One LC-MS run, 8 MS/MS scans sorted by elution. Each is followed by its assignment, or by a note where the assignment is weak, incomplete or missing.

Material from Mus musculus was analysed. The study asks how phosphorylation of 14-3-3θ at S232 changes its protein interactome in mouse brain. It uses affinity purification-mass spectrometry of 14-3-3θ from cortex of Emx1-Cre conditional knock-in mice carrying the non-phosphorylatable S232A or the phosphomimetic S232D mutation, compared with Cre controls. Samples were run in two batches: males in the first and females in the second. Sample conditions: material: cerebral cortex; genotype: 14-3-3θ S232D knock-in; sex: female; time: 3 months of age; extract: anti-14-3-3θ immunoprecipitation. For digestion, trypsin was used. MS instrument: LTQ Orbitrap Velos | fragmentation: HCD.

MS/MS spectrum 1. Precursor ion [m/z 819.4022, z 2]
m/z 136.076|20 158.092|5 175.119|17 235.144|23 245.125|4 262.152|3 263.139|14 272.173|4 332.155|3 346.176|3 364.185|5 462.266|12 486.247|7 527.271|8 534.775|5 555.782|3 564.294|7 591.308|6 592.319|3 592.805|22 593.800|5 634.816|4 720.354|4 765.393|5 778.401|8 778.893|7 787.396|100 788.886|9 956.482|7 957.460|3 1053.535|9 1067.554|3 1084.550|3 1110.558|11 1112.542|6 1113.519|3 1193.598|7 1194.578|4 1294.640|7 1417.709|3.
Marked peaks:
imm(Y) 136.076
y1-NH3 158.092
y1 175.119
a2 235.144
b2-H2O 245.125
y2 262.152
b2 263.139
y3-NH3 332.155
b3-H2O 346.176
b3 364.185
y4 462.266
y9-NH3^2 527.271
y10-NH3^2 555.782
y10^2 564.294
y5 591.308
y6 720.354
y8-NH3 956.482
y9-NH3 1053.535
y10-NH3 1110.558
b10-CH4SO 1112.542
Ranking:
* VYTM[Oxidation]GPPREELSSR | medium

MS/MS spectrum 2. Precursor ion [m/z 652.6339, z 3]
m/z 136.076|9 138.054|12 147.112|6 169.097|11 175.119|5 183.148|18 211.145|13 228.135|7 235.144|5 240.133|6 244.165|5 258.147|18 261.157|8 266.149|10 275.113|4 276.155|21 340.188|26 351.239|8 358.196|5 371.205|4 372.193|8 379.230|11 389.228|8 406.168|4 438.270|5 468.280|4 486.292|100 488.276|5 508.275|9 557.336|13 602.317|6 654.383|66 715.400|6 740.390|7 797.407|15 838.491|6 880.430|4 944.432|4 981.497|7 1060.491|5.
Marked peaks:
y1 147.112
y4 488.276
y5 602.317
y6 715.400
Ranking:
* MSMKEVDEQM[Dioxidation]LNVQNK | very low
* MSM[Dioxidation]KEVDEQMLNVQNK | very low
The peaks do not settle the modification site.

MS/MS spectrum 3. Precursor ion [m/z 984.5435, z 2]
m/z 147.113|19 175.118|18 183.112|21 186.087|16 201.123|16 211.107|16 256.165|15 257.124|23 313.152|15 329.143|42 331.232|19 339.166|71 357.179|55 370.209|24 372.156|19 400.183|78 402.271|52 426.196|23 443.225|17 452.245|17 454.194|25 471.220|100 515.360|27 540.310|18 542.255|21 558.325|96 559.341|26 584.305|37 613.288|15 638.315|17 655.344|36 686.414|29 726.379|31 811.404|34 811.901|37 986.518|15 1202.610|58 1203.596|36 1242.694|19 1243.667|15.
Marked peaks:
y1 147.113
a2 201.123
b2-H2O 211.107
internal PGAS 313.152
b3-H2O 339.166
b3 357.179
internal QLQ 370.209
b4-H2O 452.245
y6-H2O 540.310
y6 558.325
y7 686.414
b6 726.379
y13 1242.694
Ranking:
* EVQLQQSGAELVKPGASVK | medium

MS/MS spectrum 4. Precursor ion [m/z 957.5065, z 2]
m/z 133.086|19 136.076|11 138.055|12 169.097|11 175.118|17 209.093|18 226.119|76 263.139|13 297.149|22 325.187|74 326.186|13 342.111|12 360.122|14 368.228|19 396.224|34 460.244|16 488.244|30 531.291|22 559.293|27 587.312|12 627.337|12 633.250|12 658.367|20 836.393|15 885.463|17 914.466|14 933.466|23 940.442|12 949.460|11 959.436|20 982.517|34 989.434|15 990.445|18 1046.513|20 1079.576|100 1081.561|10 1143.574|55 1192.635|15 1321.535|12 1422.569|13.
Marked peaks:
imm(Y) 136.076
b2 169.097
internal PQV 325.187
a4 368.228
b4 396.224
a5 531.291
b5 559.293
b6 658.367
y8-CH4SO 885.463
y8 949.460
y9-CH4SO 982.517
y9 1046.513
y10-CH4SO 1079.576
y10 1143.574
Ranking:
* APQVYVLPPPAEEM[Oxidation]TKK | very low

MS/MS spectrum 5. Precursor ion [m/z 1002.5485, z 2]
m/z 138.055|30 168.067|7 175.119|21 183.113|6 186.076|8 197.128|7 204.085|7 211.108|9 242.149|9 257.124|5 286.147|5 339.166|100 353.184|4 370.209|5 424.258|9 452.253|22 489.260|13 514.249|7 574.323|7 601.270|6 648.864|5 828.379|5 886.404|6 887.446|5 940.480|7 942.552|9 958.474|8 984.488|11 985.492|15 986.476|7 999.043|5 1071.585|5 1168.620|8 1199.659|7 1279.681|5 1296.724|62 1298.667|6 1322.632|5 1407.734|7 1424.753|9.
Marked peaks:
a2 183.113
b2 211.108
internal QL 242.149
internal QQ 257.124
b3 339.166
internal QLQ 370.209
a4 424.258
b4 452.253
y6 574.323
y13^2 648.864
y12 1199.659
y13-NH3 1279.681
y13 1296.724
y14-NH3 1407.734
Ranking:
* Q[Ammonia-loss]VQLQQPGAELVRPGSSVK | very low
* QVQ[Ammonia-loss]LQQPGAELVRPGSSVK | very low
The peaks do not settle the modification site.

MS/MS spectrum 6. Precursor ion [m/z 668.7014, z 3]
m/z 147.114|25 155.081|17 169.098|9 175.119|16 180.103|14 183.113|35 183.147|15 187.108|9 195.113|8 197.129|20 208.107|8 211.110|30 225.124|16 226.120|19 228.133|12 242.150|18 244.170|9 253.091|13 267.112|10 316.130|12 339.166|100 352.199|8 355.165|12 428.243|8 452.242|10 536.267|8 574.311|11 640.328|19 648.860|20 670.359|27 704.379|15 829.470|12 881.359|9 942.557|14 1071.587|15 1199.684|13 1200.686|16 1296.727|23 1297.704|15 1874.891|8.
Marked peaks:
y1 147.114
internal PG 155.081
internal SV-H2O 169.098
internal SV 187.108
b2-NH3 211.110
internal PGA 226.120
b2 228.133
internal QL 242.150
b3-NH3 339.166
b4-NH3 452.242
y6 574.311
y13^2 648.860
y14^2 704.379
y8 829.470
y9 942.557
y12 1199.684
y12+i 1200.686
y13 1296.727
Ranking:
* QVQLQQ[Ammonia-loss]PGAELVRPGSSVK | very low

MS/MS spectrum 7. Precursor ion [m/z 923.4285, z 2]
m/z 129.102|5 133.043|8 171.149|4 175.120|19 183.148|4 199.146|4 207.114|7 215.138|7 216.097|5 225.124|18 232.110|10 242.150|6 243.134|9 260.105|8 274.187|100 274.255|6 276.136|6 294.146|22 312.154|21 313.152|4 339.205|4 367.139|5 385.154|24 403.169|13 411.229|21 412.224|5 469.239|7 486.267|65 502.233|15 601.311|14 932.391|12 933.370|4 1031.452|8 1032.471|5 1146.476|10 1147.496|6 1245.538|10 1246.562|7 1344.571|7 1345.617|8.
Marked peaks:
imm(C(cam)) 133.043
internal VV-CO 171.149
y1 175.120
internal VV 199.146
a2 215.138
b2-H2O 225.124
internal C[Carbamidomethyl]V-CO 232.110
b2 243.134
internal C[Carbamidomethyl]V 260.105
y2 274.187
internal PDV 312.154
b3-H2O 385.154
b3 403.169
y4-NH3 469.239
y4 486.267
b4 502.233
b5 601.311
y8 932.391
y9 1031.452
y10 1146.476
y11 1245.538
Ranking:
* [Acetyl]-VTC[Carbamidomethyl]VVVDVSEDDPDVR | fairly high

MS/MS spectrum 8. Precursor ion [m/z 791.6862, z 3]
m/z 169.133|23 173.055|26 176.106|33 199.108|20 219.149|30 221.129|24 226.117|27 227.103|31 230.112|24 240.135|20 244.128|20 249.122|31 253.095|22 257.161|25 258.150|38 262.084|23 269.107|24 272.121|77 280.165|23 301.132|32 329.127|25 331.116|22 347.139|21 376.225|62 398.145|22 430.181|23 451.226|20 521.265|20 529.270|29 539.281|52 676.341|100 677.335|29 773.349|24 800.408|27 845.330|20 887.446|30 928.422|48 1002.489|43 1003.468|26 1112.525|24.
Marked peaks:
b2 173.055
a3 244.128
y2-H2O 257.161
y2-NH3 258.150
b3 272.121
internal C[Carbamidomethyl]SV-H2O 329.127
internal C[Carbamidomethyl]SV 347.139
y3 376.225
internal N[Ammonia-loss]HY 398.145
internal HEAL 451.226
y4-H2O 521.265
y4 539.281
y5 676.341
y6 773.349
Ranking:
* GDVFTC[Carbamidomethyl]SVM[Oxidation]HEALHN[Ammonia-loss]HYTQK | low